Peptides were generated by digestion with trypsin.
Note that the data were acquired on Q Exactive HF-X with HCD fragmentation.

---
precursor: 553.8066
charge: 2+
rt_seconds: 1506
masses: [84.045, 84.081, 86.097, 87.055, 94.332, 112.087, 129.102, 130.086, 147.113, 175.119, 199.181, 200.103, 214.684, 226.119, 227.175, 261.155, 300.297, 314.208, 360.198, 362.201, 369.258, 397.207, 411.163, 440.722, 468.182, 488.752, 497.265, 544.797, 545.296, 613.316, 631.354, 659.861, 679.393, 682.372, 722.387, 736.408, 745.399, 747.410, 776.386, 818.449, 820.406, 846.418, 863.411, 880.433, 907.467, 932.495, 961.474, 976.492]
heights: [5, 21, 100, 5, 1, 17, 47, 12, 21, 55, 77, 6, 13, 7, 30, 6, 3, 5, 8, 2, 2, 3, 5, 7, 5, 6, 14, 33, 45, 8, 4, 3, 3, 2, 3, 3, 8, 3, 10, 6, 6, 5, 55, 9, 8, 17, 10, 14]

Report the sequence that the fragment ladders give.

The precursor appears at m/z 553.8066 with charge 2+; its neutral mass is 1105.599 Da.

Beginning at water plus a proton (19.018), read the y ions from the C-terminus:
y1 175.119: +156.101 = R
y3 360.198: +185.079 = a gap that may be A + N, or G + Q (this step gives no order)
y(n) 880.433: +520.235 = a stretch that the mass alone does not identify
Remainder from the last y ion to MH+: 226.17 = maybe L/I + L/I

The b-ion series, read from the N-terminus, with a start of 1.007 (one proton):
b2 227.175: +226.168 = maybe L/I + L/I
b3 314.208: +87.033 = S
b(n) 747.410: +433.202 = a stretch that the mass alone does not identify
b(n) 818.449: +71.039 = A
b(n) 932.495: +114.046 = N
Interval from the last b ion to the full peptide (MH+ less H2O): 156.10 = R

What the steps support is <gap 226.168>S<gap 433.202>ANR; they leave the rest open.

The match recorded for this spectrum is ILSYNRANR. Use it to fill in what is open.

The gap of 226.168 is IL, calculated 226.168.
The gap of 433.202 is YNR, calculated 433.207.
Peptide mass: 1105.599 Da (calculated).

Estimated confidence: 99%
Marked peaks: 175.12 y1, 360.20 y3, 397.21 y6^2, 880.43 y7, 440.72 y7^2, 497.27 y8^2, 227.18 b2, 314.21 b3, 747.41 b6, 818.45 b7, 932.50 b8, 613.32 y5-NH3, 776.39 y6-NH3, 863.41 y7-NH3, 976.49 y8-NH3, 488.75 y8-NH3^2, 199.18 a2, 544.80 prec-H2O^2, 545.30 prec-NH3^2, 86.10 immonium L/I, 87.06 immonium N, 112.09 immonium R-NH3